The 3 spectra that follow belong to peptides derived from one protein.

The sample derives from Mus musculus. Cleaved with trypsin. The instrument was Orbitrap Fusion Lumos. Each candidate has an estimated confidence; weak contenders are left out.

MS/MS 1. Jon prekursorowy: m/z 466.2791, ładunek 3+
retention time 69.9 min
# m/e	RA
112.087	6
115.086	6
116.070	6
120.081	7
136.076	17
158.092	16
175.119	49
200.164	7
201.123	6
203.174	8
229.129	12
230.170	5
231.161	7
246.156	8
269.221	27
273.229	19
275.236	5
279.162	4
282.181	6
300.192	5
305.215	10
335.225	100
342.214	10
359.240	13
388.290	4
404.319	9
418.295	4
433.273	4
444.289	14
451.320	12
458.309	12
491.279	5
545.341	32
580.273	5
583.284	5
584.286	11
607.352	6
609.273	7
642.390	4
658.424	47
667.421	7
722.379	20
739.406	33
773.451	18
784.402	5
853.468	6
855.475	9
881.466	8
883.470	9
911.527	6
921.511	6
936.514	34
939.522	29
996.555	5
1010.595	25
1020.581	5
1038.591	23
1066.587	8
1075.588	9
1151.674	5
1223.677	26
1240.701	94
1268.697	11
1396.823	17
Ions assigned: 175.12 [y1+], 246.16 [y2+], 359.24 [y3+], 458.31 [y4+], 545.34 [y5+], 658.42 [y6+], 773.45 [y7+], 936.51 [y8+], 231.16 [b1++], 739.41 [b3+], 939.52 [b5+], 1038.59 [b6+], 1151.67 [b7+], 158.09 [y1-NH3+], 229.13 [y2-NH3+], 342.21 [y3-NH3+], 607.35 [b2-NH3+], 722.38 [b3-NH3+], 921.51 [b5-H2O+], 1020.58 [b6-H2O+], 911.53 [a5+], 1010.60 [a6+], 1396.82 [precursor+], 201.12 [int(LS)], 282.18 [int(LSV-H2O)], 300.19 [int(LSV)], 112.09 [imm R-NH3], 136.08 [imm Y], 305.22 [cleaved tag]
Likeliest peptide: [+304.2071]-RYDLSVLAR
Probability correct: 0.99

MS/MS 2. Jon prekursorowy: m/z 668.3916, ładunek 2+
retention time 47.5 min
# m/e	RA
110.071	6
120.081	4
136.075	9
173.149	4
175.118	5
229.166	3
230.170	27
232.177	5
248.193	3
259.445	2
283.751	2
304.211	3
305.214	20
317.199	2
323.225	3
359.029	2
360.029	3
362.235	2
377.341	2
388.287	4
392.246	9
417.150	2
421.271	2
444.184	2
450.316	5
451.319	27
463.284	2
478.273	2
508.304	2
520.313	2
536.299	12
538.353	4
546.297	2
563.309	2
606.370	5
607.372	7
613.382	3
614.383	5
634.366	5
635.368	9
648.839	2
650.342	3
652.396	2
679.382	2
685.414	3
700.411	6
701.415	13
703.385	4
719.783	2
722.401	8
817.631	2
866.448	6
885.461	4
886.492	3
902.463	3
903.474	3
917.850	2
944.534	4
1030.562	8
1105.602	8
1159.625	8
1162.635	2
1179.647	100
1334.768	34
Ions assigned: 451.32 [y1+], 614.38 [y2+], 701.42 [y3+], 944.53 [y6+], 392.25 [b1+], 536.30 [b3+], 635.37 [b4+], 722.40 [b5+], 885.46 [b6+], 508.30 [a3+], 607.37 [a4+], 136.08 [imm Y], 305.21 [cleaved tag]
Likeliest peptide: [+304.2071]-SSGVSYK[+304.2071]
Probability correct: 0.98

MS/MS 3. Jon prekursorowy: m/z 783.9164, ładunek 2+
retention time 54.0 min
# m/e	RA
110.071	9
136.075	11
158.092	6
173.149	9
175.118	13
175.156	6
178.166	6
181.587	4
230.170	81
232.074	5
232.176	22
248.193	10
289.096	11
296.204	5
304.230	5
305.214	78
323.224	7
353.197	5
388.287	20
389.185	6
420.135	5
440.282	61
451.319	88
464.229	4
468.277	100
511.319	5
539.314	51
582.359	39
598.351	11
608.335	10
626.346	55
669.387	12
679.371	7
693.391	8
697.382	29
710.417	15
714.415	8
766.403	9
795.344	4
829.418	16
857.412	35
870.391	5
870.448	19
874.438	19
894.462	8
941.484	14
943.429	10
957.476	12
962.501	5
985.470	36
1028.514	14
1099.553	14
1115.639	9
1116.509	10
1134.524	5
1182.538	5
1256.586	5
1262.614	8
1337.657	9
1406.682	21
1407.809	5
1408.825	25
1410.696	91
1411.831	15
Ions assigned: 451.32 [y1+], 582.36 [y2+], 710.42 [y3+], 870.45 [y4+], 941.48 [y5+], 1028.51 [y6+], 1099.55 [y7+], 468.28 [b1+], 539.31 [b2+], 626.35 [b3+], 697.38 [b4+], 857.41 [b5+], 985.47 [b6+], 1116.51 [b7+], 693.39 [y3-NH3+], 608.34 [b3-H2O+], 679.37 [b4-H2O+], 440.28 [a1+], 511.32 [a2+], 598.35 [a3+], 669.39 [a4+], 829.42 [a5+], 957.48 [a6+], 232.07 [int(AC[+57.0215])], 289.10 [int(C[+57.0215]Q)], 420.14 [int(C[+57.0215]QM)], 136.08 [imm Y], 305.21 [cleaved tag]
Likeliest peptide: [+304.2071]-YASAC[+57.0215]QMK[+304.2071]
Probability correct: 0.99

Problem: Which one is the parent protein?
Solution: Cation-independent mannose-6-phosphate receptor (Igf2r, Q07113).